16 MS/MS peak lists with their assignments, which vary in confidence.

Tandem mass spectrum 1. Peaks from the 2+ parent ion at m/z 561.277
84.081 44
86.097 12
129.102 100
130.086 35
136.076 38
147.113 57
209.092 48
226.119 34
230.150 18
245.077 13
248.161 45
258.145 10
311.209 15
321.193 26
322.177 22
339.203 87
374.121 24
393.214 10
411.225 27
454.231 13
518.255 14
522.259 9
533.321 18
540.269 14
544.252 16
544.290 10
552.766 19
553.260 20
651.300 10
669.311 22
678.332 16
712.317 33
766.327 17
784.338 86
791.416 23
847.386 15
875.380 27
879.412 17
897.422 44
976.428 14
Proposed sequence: KINDEN[+0.9840]YPK 90%; else KNIDEN[+0.9840]YPK 10%
The peaks leave doubt about the order of one residue pair.
Theoretical neutral mass: 1120.5401 Da
Annotation, assuming the first: [(147.113, "y1"), (522.259, "y4"), (651.300, "y5"), (766.327, "y6"), (129.102, "y1-H2O"), (130.086, "y1-NH3"), (976.428, "y8-NH3"), (339.203, "b3-NH3"), (454.231, "b4-NH3"), (552.766, "precursor-NH3^2+"), (84.081, "imm. K-NH3"), (86.097, "imm. L/I"), (136.076, "imm. Y"), (553.260, "precursor-NH3^2+ isotope")]

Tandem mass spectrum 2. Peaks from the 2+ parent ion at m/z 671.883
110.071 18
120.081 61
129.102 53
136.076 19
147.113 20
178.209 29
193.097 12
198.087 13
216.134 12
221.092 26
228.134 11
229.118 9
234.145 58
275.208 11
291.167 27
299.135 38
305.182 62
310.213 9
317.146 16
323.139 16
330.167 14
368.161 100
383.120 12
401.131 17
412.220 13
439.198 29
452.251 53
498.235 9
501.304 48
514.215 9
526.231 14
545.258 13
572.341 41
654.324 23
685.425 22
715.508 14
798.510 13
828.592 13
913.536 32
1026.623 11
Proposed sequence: [+42.0106]-TATLDLIAPISGK isolated at M+1 99%
Theoretical neutral mass: 1340.7551 Da
Annotation: [(147.113, "y1"), (291.167, "y3"), (501.304, "y5"), (572.341, "y6"), (685.425, "y7"), (798.510, "y8"), (913.536, "y9"), (1026.623, "y10"), (129.102, "y1-H2O"), (330.167, "internal-TLD")]

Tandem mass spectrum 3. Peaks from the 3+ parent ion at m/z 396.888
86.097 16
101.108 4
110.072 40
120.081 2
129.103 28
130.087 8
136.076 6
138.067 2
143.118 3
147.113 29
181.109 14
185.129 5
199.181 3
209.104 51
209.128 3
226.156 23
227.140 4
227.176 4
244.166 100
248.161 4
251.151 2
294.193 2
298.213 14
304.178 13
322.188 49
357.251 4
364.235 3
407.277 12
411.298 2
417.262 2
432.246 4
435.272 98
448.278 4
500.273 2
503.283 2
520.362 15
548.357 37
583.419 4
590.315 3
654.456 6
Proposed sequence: no reliable match

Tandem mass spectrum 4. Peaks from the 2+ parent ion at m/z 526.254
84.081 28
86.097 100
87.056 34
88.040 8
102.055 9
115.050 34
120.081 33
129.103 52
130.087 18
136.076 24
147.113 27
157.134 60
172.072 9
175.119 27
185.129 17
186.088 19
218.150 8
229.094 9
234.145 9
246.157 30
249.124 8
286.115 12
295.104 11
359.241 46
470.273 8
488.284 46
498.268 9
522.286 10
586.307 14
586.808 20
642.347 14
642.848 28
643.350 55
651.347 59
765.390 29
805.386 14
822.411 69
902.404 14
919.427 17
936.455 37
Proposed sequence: no confident match

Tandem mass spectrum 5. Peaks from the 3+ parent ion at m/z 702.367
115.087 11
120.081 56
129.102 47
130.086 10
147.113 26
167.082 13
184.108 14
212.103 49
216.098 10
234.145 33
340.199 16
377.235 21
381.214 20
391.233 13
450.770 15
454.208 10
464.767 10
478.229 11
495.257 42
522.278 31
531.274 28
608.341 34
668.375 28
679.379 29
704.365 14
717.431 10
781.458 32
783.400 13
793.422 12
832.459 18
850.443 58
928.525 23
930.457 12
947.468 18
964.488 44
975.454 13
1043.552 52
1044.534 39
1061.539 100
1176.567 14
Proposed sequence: PNKKAEIFN[+0.9840]PNGNALNFSK isolated at M+1 99%
Theoretical neutral mass: 2103.0749 Da
Annotation: [(147.113, "y1"), (234.145, "y2"), (381.214, "y3"), (495.257, "y4"), (608.341, "y5"), (679.379, "y6"), (793.422, "y7"), (850.443, "y8"), (964.488, "y9"), (1061.539, "y10"), (531.274, "y10^2+"), (1176.567, "y11"), (212.103, "b2"), (340.199, "b3"), (668.375, "b6"), (781.458, "b7"), (391.233, "b7^2+"), (928.525, "b8"), (464.767, "b8^2+"), (1043.552, "b9"), (522.278, "b9^2+"), (129.102, "y1-H2O"), (130.086, "y1-NH3"), (478.229, "y4-NH3"), (947.468, "y9-NH3"), (184.108, "a2"), (454.208, "internal-PNGNA"), (120.081, "imm. F")]

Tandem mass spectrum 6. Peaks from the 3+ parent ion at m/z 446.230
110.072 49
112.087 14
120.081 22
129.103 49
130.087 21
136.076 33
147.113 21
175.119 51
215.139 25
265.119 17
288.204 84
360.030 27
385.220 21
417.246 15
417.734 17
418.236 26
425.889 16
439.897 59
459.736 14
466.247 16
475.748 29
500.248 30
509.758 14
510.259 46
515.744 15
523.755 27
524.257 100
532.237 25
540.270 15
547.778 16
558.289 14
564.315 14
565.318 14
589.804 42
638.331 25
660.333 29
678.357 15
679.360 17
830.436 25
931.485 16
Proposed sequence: RVEDRN[+0.9840]FEIR isolated at M+2 90%
Theoretical neutral mass: 1333.6739 Da
Annotation: [(175.119, "y1"), (288.204, "y2"), (417.246, "y3"), (564.315, "y4"), (679.360, "y5"), (418.236, "y6^2+"), (475.748, "y7^2+"), (540.270, "y8^2+"), (589.804, "y9^2+"), (385.220, "b3"), (500.248, "b4"), (459.736, "b7^2+"), (524.257, "b8^2+"), (120.081, "b2-NH3^2+"), (638.331, "b5-H2O"), (515.744, "b8-NH3^2+"), (439.897, "precursor-NH3^3+"), (112.087, "imm. R-NH3"), (565.318, "y4 isotope")]

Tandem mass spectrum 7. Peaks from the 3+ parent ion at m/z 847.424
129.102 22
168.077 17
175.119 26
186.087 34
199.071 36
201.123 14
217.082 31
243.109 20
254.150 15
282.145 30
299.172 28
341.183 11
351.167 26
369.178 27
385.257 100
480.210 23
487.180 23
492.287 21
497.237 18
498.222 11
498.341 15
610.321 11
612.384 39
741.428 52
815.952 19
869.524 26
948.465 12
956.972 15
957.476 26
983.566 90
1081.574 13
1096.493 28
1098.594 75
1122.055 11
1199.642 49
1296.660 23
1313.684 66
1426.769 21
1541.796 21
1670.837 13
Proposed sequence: QGLSEINQEDINTN[+0.9840]NKENIPIR 95%
Theoretical neutral mass: 2539.2514 Da
Annotation: [(175.119, "y1"), (385.257, "y3"), (498.341, "y4"), (612.384, "y5"), (741.428, "y6"), (869.524, "y7"), (983.566, "y8"), (492.287, "y8^2+"), (1098.594, "y9"), (1199.642, "y10"), (1313.684, "y11"), (1426.769, "y12"), (1541.796, "y13"), (1670.837, "y14"), (956.972, "y16^2+"), (186.087, "b2"), (299.172, "b3"), (1081.574, "y9-NH3"), (1296.660, "y11-NH3"), (948.465, "y16-NH3^2+"), (168.077, "b2-H2O"), (282.145, "b3-NH3"), (369.178, "b4-NH3"), (497.237, "b5-H2O"), (498.222, "b5-NH3"), (610.321, "b6-H2O"), (1096.493, "b10-H2O"), (199.071, "internal-SE-H2O"), (201.123, "internal-LS"), (217.082, "internal-SE"), (243.109, "internal-NQ"), (487.180, "internal-NQED"), (957.476, "y16^2+ isotope")]

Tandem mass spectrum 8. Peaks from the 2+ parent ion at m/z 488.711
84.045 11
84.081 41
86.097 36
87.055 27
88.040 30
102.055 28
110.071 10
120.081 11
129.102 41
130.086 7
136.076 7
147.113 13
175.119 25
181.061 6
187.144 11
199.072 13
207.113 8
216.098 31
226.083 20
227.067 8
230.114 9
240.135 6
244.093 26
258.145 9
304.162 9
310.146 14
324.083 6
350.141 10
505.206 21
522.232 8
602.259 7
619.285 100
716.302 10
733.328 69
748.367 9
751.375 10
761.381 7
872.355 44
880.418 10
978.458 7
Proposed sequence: [+42.0106]-NSNY[+79.9663]TKK 98%
Theoretical neutral mass: 975.4063 Da
Annotation: [(147.113, "y1"), (619.285, "y4"), (310.146, "y4^2+"), (733.328, "y5"), (244.093, "b2"), (129.102, "y1-H2O"), (130.086, "y1-NH3"), (602.259, "y4-NH3"), (716.302, "y5-NH3"), (226.083, "b2-H2O"), (227.067, "b2-NH3"), (216.098, "a2"), (84.081, "imm. K-NH3"), (87.055, "imm. N"), (136.076, "imm. Y")]

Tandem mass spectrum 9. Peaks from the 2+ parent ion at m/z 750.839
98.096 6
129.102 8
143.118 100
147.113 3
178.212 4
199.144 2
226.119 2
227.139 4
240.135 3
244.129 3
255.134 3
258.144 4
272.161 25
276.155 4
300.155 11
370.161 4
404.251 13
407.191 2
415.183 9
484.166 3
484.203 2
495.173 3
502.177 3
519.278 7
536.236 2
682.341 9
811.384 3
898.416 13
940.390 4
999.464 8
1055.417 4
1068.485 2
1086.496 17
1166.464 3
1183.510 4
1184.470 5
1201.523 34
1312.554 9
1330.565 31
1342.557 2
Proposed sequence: unknown

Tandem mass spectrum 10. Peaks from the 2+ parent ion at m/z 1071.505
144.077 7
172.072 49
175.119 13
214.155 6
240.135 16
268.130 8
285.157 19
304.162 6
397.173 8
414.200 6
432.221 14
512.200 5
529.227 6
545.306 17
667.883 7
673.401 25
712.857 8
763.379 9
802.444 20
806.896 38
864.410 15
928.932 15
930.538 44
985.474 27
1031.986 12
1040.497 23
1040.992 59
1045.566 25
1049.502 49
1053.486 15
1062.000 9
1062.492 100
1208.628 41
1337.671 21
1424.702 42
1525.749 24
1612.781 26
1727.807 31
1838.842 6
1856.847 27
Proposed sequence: [+42.0106]-Q[+0.9840]IEDSTSEYDKEKLQER isolated at M+1 90%
Theoretical neutral mass: 2139.9808 Da
Annotation: [(175.119, "y1"), (304.162, "y2"), (432.221, "y3"), (545.306, "y4"), (673.401, "y5"), (802.444, "y6"), (930.538, "y7"), (1045.566, "y8"), (1208.628, "y9"), (1337.671, "y10"), (1424.702, "y11"), (712.857, "y11^2+"), (1525.749, "y12"), (763.379, "y12^2+"), (1612.781, "y13"), (806.896, "y13^2+"), (1727.807, "y14"), (864.410, "y14^2+"), (1856.847, "y15"), (928.932, "y15^2+"), (985.474, "y16^2+"), (1838.842, "y15-H2O"), (1062.000, "precursor-H2O^2+"), (1062.492, "precursor-NH3^2+")]

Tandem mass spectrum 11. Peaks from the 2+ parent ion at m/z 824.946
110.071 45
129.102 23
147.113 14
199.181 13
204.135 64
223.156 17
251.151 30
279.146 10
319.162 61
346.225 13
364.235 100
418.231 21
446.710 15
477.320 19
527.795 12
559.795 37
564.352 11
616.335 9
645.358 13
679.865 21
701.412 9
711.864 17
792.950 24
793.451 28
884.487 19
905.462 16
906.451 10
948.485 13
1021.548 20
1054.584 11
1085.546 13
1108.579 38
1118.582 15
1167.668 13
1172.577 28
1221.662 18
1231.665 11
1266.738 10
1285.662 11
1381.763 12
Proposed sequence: LIHLSHGM[+15.9949]VNLVDGK 99%
Theoretical neutral mass: 1647.8767 Da
Annotation: [(147.113, "y1"), (204.135, "y2"), (319.162, "y3"), (418.231, "y4"), (645.358, "y6"), (948.485, "y9"), (1085.546, "y10"), (1172.577, "y11"), (1285.662, "y12"), (711.864, "y13^2+"), (364.235, "b3"), (477.320, "b4"), (564.352, "b5"), (701.412, "b6"), (905.462, "b8"), (1118.582, "b10"), (559.795, "b10^2+"), (1231.665, "b11"), (616.335, "b11^2+"), (129.102, "y1-H2O"), (884.487, "y9-CH4SO"), (1021.548, "y10-CH4SO"), (1108.579, "y11-CH4SO"), (1221.662, "y12-CH4SO"), (679.865, "y13-CH4SO^2+"), (346.225, "b3-H2O"), (1054.584, "b10-CH4SO"), (1167.668, "b11-CH4SO"), (1266.738, "b12-CH4SO"), (1381.763, "b13-CH4SO"), (199.181, "a2"), (792.950, "precursor-CH4SO^2+"), (223.156, "internal-IH-CO"), (251.151, "internal-IH"), (110.071, "imm. H"), (793.451, "precursor-CH4SO^2+ isotope"), (906.451, "b8 isotope")]

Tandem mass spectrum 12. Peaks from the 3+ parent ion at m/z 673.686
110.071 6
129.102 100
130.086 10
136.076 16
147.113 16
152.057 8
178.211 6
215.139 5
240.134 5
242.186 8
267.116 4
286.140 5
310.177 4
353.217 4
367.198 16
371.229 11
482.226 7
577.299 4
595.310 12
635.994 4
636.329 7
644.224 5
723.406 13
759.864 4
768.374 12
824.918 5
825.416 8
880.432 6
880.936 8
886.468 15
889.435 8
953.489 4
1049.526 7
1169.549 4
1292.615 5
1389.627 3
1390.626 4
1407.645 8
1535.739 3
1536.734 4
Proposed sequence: no confident match

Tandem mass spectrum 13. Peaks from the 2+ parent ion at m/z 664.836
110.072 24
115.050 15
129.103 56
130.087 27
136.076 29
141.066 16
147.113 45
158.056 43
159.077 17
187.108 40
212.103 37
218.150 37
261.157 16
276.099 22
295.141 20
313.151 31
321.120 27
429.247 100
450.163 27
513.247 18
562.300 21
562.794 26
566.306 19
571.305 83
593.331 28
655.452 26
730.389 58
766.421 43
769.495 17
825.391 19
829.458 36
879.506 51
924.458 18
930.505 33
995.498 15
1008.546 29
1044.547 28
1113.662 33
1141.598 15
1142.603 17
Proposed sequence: [+42.0106]-NYELSLHPANK isolated at M+1 75%; else [+42.0106]-N[+0.9840]YELSLHPANK 10%
The extra dalton could be deamidation or an isotope peak.
Annotation, assuming the first: [(147.113, "y1"), (261.157, "y2"), (429.247, "y4"), (566.306, "y5"), (766.421, "y7"), (879.506, "y8"), (1008.546, "y9"), (129.103, "y1-H2O"), (130.087, "y1-NH3"), (110.072, "imm. H"), (136.076, "imm. Y")]

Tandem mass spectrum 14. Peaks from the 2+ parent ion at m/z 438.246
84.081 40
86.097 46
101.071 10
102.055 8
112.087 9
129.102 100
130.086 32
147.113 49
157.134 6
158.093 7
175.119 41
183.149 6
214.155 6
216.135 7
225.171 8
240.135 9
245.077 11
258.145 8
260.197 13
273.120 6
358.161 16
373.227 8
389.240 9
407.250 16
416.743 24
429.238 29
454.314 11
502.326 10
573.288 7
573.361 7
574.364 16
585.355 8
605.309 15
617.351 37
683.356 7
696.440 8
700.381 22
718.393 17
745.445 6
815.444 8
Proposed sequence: no peptide assigned

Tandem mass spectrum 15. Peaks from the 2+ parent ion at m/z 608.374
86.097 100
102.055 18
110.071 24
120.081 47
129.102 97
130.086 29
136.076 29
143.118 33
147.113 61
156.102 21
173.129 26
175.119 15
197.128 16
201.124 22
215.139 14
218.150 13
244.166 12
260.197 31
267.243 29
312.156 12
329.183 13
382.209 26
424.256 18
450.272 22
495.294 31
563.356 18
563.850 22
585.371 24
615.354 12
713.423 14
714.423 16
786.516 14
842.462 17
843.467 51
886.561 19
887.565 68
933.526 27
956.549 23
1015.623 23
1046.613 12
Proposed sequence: no peptide assigned

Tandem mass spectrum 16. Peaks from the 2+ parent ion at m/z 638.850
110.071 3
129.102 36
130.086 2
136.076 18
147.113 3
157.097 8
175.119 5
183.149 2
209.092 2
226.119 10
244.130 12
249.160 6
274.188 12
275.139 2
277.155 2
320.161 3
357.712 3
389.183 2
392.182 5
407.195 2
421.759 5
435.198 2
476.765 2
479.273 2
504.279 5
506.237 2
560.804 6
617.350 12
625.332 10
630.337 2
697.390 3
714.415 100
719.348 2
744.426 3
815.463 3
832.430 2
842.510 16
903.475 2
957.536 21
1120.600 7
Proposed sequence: [+42.0106]-LYDKPITEVR isolated at M+1 90%
Theoretical neutral mass: 1274.6871 Da
Annotation: [(175.119, "y1"), (274.188, "y2"), (504.279, "y4"), (714.415, "y6"), (357.712, "y6^2+"), (842.510, "y7"), (421.759, "y7^2+"), (957.536, "y8"), (479.273, "y8^2+"), (1120.600, "y9"), (560.804, "y9^2+"), (697.390, "y6-NH3"), (244.130, "internal-DK"), (407.195, "internal-YDK"), (136.076, "imm. Y")]

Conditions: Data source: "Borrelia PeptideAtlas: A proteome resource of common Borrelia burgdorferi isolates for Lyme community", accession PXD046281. The sample derives from Borreliella burgdorferi. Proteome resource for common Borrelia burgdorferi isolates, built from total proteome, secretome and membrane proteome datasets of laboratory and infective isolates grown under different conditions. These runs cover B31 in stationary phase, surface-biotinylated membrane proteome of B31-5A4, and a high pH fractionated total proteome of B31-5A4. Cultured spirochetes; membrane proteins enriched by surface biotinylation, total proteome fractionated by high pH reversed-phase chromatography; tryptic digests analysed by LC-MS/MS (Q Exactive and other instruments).